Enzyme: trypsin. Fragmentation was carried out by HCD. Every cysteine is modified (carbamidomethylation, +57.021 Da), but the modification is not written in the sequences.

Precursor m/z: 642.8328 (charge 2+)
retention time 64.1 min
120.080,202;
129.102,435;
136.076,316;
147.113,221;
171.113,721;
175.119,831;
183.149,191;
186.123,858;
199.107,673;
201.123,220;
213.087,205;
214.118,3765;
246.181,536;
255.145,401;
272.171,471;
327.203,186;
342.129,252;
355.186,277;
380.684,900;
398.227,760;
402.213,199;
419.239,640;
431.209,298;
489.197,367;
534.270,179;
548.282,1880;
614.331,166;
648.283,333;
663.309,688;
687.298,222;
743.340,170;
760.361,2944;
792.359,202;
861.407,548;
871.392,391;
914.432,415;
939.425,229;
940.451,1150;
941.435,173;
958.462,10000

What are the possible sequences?
[Carbamyl]-GLLPTPDEFPR (prob. 99%)

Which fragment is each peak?
120.080 [imm F]; 171.113 [int PT-CO]; 175.119 [y1]; 186.123 [a2]; 199.107 [int PT]; 213.087 [int PD]; 214.118 [b2]; 255.145 [y2-NH3]; 272.171 [y2]; 327.203 [b3]; 342.129 [int PDE]; 380.684 [y6++]; 402.213 [y3-NH3]; 419.239 [y3]; 431.209 [y7++]; 489.197 [int PDEF]; 548.282 [y4]; 663.309 [y5]; 687.298 [int PTPDEF]; 743.340 [y6-NH3]; 760.361 [y6]; 861.407 [y7]; 940.451 [y8-H2O]; 941.435 [y8-NH3]; 958.462 [y8]

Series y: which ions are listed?
y1, y2, y3, y4, y5, y6, y7 and y8.

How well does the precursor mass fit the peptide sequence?
The error is 0.0 ppm relative to the theoretical m/z of 642.8328.

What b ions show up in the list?
b2 and b3.

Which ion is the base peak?
The ion observed at m/z 958.462 is y8. It represents the last 8 residues (PTPDEFPR), charge 1+.